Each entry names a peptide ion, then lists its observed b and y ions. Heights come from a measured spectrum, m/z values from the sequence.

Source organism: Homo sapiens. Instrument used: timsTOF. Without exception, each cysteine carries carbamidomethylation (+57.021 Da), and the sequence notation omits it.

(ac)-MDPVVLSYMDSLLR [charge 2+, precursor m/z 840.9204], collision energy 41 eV
peak(584.275, 100) b5
peak(984.482, 98) y8
peak(897.450, 82) y7
peak(488.319, 61) y4
peak(1392.755, 52) y12
peak(734.387, 48) y6
peak(1097.566, 48) y9
peak(603.346, 38) y5
peak(697.359, 37) b6
peak(386.138, 32) b3
peak(485.206, 28) b4
peak(1196.634, 27) y10

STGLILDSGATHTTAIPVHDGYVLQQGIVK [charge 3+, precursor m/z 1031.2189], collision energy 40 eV
peak(1254.632, 100) b13
peak(776.928, 74) y14++
peak(994.508, 66) b20++
peak(1254.148, 65) y24++
peak(1196.635, 54) y23++
peak(1104.550, 49) b22++
peak(919.512, 46) y17++
peak(868.465, 44) b18++
peak(884.556, 42) y8
peak(1274.656, 41) b25++
peak(787.420, 33) b8
peak(1153.119, 33) y22++
peak(472.277, 33) b5
peak(678.867, 33) y12++
peak(868.988, 30) y16++
peak(936.994, 30) b19++
peak(359.193, 29) b4
peak(1539.801, 29) b16
peak(1367.232, 26) y26++
peak(1552.848, 25) y14
peak(585.361, 23) b6
peak(1089.089, 23) y20++
peak(1124.608, 21) y21++
peak(672.404, 17) y6
peak(1219.668, 17) y11
peak(915.478, 17) b10
peak(1104.641, 15) y10
peak(700.388, 14) b7
peak(1310.690, 14) y25++

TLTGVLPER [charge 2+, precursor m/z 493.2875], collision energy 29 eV
peak(771.436, 100) y7
peak(514.298, 59) y4
peak(670.388, 56) y6
peak(884.520, 37) y8
peak(401.214, 26) y3
peak(613.367, 22) y5
peak(215.139, 17) b2
peak(316.187, 16) b3
peak(373.208, 16) b4
peak(472.277, 10) b5

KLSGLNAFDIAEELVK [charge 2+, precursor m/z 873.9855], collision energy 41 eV
peak(242.186, 100) b2
peak(359.265, 94) y3
peak(1501.790, 91) b14
peak(688.388, 88) y6
peak(488.308, 78) y4
peak(1361.731, 75) y12
peak(831.472, 63) b8
peak(1248.647, 63) y11
peak(946.499, 61) b9
peak(1388.706, 59) b13
peak(801.472, 57) y7
peak(1259.663, 57) b12
peak(613.367, 55) b6
peak(329.218, 54) b3
peak(617.350, 54) y5
peak(684.404, 54) b7
peak(1134.604, 53) y10
peak(916.499, 47) y8
peak(1059.583, 47) b10
peak(499.324, 38) b5
peak(1505.785, 28) y14

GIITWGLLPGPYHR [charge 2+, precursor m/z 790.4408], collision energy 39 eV
peak(726.368, 100) y6
peak(839.452, 78) y7
peak(385.245, 50) b4
peak(741.429, 46) b7
peak(1009.558, 46) y9
peak(1195.637, 39) y10
peak(571.324, 36) b5
peak(284.197, 34) b3
peak(312.178, 32) y2
peak(854.513, 29) b8
peak(628.345, 28) b6
peak(952.536, 26) y8
peak(629.315, 26) y5
peak(572.294, 25) y4
peak(1296.685, 23) y11
peak(475.241, 18) y3
peak(951.566, 15) b9
peak(1008.588, 12) b10
peak(1405.763, 12) b13

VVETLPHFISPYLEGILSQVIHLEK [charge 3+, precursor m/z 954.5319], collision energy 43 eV
peak(542.318, 100) b5
peak(1066.625, 92) y9
peak(610.837, 74) b11++
peak(748.911, 73) b13++
peak(1267.704, 70) y22++
peak(1036.583, 64) b9
peak(813.432, 63) b14++
peak(738.451, 38) y6
peak(683.390, 33) y12++
peak(1236.731, 29) y11
peak(533.816, 27) y9++

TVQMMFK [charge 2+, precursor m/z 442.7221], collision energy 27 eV
peak(684.321, 100) y5
peak(294.181, 51) y2
peak(425.222, 42) y3
peak(460.222, 41) b4
peak(591.263, 33) b5
peak(329.182, 27) b3
peak(556.262, 25) y4
peak(783.389, 21) y6

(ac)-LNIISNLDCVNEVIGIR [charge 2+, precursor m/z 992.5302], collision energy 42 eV
peak(270.145, 100) b2
peak(496.313, 61) b4
peak(686.420, 59) y6
peak(1174.589, 55) y10
peak(458.309, 44) y4
peak(583.345, 41) b5
peak(1526.752, 39) b13
peak(800.462, 31) y7
peak(1488.748, 31) y13
peak(810.472, 30) b7
peak(345.224, 28) y3
peak(383.229, 27) b3
peak(1287.673, 26) y11
peak(697.388, 22) b6
peak(1059.562, 22) y9
peak(557.377, 20) y5
peak(288.203, 19) y2
peak(1696.857, 17) b15
peak(925.499, 14) b8
peak(1401.715, 12) y12
peak(1184.598, 9) b10

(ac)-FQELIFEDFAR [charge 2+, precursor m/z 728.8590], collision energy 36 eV
peak(318.145, 100) b2
peak(784.362, 57) y6
peak(897.446, 53) y7
peak(447.187, 49) b3
peak(1267.632, 36) y10
peak(393.224, 34) y3
peak(560.271, 29) b4
peak(1010.531, 29) y8
peak(246.156, 26) y2
peak(820.424, 25) b6
peak(508.251, 22) y4
peak(637.294, 19) y5
peak(1139.573, 16) y9
peak(673.356, 13) b5

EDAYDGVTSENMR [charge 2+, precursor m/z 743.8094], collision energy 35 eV
peak(737.325, 100) y6
peak(245.077, 27) b2
peak(420.202, 24) y3
peak(893.415, 22) y8
peak(651.226, 17) b6
peak(1008.441, 16) y9
peak(750.294, 15) b7
peak(479.177, 15) b4
peak(1171.505, 15) y10
peak(306.159, 14) y2
peak(316.114, 14) b3
peak(636.277, 13) y5
peak(594.204, 13) b5
peak(549.245, 12) y4
peak(1067.416, 11) b10
peak(1312.500, 9) b12
peak(836.393, 8) y7
peak(1242.542, 8) y11